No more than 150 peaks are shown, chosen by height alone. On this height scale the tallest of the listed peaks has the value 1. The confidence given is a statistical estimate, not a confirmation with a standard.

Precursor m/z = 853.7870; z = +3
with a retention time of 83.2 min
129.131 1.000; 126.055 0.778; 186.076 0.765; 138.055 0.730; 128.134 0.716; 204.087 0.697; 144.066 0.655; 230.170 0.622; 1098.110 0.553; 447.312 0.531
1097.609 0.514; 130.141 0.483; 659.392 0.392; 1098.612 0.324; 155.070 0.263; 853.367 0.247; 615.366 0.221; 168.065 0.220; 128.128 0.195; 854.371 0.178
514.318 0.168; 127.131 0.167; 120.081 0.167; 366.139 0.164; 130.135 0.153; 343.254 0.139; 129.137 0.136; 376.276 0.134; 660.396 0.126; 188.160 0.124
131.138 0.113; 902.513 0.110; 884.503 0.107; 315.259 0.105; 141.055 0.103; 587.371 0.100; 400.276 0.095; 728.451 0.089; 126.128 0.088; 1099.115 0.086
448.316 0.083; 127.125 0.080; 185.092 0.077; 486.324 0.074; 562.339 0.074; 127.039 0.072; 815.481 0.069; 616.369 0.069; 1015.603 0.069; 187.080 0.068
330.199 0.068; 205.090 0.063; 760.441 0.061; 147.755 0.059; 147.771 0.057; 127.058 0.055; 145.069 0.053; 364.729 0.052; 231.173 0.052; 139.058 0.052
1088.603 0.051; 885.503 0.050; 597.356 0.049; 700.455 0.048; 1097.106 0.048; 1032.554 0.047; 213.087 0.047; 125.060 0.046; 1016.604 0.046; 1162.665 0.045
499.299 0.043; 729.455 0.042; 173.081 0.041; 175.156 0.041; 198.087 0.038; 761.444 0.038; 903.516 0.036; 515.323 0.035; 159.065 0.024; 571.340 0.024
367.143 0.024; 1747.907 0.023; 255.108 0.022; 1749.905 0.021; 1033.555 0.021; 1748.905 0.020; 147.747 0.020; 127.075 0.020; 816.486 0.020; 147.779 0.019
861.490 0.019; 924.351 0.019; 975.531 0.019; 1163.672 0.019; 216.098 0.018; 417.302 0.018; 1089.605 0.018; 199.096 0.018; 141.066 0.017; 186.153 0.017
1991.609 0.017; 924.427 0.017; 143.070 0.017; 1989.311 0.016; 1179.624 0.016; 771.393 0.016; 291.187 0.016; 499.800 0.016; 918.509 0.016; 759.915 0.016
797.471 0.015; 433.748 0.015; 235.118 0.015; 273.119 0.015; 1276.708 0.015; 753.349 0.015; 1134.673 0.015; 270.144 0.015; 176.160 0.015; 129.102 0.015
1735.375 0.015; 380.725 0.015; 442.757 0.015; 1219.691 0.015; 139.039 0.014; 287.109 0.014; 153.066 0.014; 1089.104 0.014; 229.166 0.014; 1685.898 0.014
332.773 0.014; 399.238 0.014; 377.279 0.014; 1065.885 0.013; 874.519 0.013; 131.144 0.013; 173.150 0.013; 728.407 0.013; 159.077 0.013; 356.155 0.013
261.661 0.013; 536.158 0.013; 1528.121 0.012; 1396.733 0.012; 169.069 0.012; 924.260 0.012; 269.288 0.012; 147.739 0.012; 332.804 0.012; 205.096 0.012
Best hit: (tmt)-LGNTISSLFGGGTTPDAK(tmt), carrying O-linked sugar of composition HexNAc1Hex1 (+365.132 Da) at an undetermined site
Chance of being right: 90%
Neutral mass: 2558.339 Da
Ion assignments: 120.08 = immonium F; 126.13 = reporter; 127.13 = reporter; 127.13 = reporter; 128.13 = reporter; 128.13 = reporter; 129.13 = reporter; 129.14 = reporter; 130.14 = reporter; 130.14 = reporter; 131.14 = reporter; 131.14 = reporter; 138.06 = HexNAc fragment; 139.06 = HexNAc fragment iso1; 141.07 = internal GT-H2O; 144.07 = HexNAc fragment; 145.07 = HexNAc fragment iso1; 159.08 = internal GT; 168.07 = HexNAc-2H2O; 169.07 = HexNAc-2H2O iso1; 185.09 = internal PD-CO; 186.08 = HexNAc-H2O; 187.08 = HexNAc-H2O iso1; 198.09 = internal NT-H2O; 204.09 = HexNAc; 205.09 = HexNAc iso1; 205.10 = internal FG; 213.09 = internal PD; 216.10 = internal NT; 230.17 = whole tag; 231.17 = whole tag iso1; 255.11 = internal GNT-H2O; 273.12 = internal GNT; 315.26 = a1; 330.20 = y4++; 343.25 = b1; 366.14 = HexHexNAc; 367.14 = HexHexNAc iso1; 376.28 = y1; 377.28 = y1 iso1; 380.73 = y5++; 400.28 = b2; 447.31 = y2; 448.32 = y2 iso1; 486.32 = a3; 514.32 = b3; 515.32 = b3 iso1; 562.34 = y3; 587.37 = a4; 597.36 = b4-H2O; 615.37 = b4; 616.37 = b4 iso1; 659.39 = y4; 660.40 = y4 iso1; 700.46 = a5; 728.45 = b5; 729.46 = b5 iso1; 760.44 = y5; 761.44 = y5 iso1; 797.47 = b6-H2O; 815.48 = b6; 816.49 = b6 iso1; 861.49 = y6; 874.52 = a7; 884.50 = b7-H2O; 885.50 = b7-H2O iso1; 902.51 = b7; 903.52 = b7 iso1; 918.51 = y7; 975.53 = y8; 1015.60 = b8; 1016.60 = b8 iso1; 1032.55 = y9; 1033.56 = y9 iso1; 1097.61 = Y0++; 1098.11 = Y0++ iso1; 1098.61 = Y0++ iso2; 1099.12 = Y0++ iso3; 1134.67 = a9; 1162.67 = b9; 1163.67 = b9 iso1; 1179.62 = y10; 1219.69 = b10; 1276.71 = b11; 1747.91 = b16; 1748.91 = b16 iso1; 1749.91 = b16 iso2

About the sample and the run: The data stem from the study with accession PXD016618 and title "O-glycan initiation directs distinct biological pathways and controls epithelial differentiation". The origin of the sample is Homo sapiens. Sample details: run type: fraction series; strain: HaCaT; material: keratinocyte cell line; extract: Jacalin lectin enriched desialylated O-glycopeptides; method: TMT10plex, Orbitrap Fusion, HCD/ETD; mixed conditions: wild type, GALNT1 knockout, GALNT2 knockout, GALNT3 knockout (three clones each); fraction: high pH fraction 7. Digestion enzyme: trypsin.